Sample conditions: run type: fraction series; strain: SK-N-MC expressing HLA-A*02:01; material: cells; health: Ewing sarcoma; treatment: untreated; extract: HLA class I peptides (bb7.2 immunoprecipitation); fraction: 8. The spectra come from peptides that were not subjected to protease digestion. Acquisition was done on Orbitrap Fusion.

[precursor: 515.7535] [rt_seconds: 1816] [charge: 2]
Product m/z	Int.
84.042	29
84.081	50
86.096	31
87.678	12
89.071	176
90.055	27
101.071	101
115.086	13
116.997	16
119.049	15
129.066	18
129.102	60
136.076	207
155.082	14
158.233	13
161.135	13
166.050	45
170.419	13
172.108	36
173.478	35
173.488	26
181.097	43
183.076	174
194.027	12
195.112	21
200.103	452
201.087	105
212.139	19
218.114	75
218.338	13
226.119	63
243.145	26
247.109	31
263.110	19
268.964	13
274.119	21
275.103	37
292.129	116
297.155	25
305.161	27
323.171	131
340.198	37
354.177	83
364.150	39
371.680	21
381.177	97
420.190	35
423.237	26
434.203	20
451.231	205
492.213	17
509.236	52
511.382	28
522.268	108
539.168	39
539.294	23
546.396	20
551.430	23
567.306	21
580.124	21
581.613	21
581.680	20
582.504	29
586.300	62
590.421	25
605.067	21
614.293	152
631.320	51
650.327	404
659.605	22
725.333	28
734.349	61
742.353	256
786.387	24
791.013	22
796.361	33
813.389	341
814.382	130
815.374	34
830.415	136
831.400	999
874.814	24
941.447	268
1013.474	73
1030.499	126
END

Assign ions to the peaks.
90.055 = y1, 218.114 = y2, 381.177 = y3, 509.236 = y4, 734.349 = y6, 831.400 = y7, 200.103 = b2, 297.155 = b3, 522.268 = b5, 650.327 = b6, 813.389 = b7, 941.447 = b8, 201.087 = y2-17, 364.150 = y3-17, 492.213 = y4-17, 183.076 = b2-17, 796.361 = b7-17, 172.108 = a2, 1030.499 = prec, 195.112 = internal-PP, 226.119 = internal-QP, 292.129 = internal-QY, 323.171 = internal-QPP, 354.177 = internal-PQQ, 420.190 = internal-QQY, 451.231 = internal-QPPQ, 614.293 = internal-PPQQY, 742.353 = internal-PPQQYQ, 101.071 = immonium Q, 136.076 = immonium Y

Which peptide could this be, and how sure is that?
AQPPQQYQA
Chance of being right: 99%
Close rivals: none in contention

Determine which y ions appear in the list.
y1, y2, y3, y4, y6 and y7.

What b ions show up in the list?
b2, b3, b5, b6, b7 and b8.

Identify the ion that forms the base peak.
At m/z 831.400: y7, corresponding to the last 7 residues (PPQQYQA), charge 1+.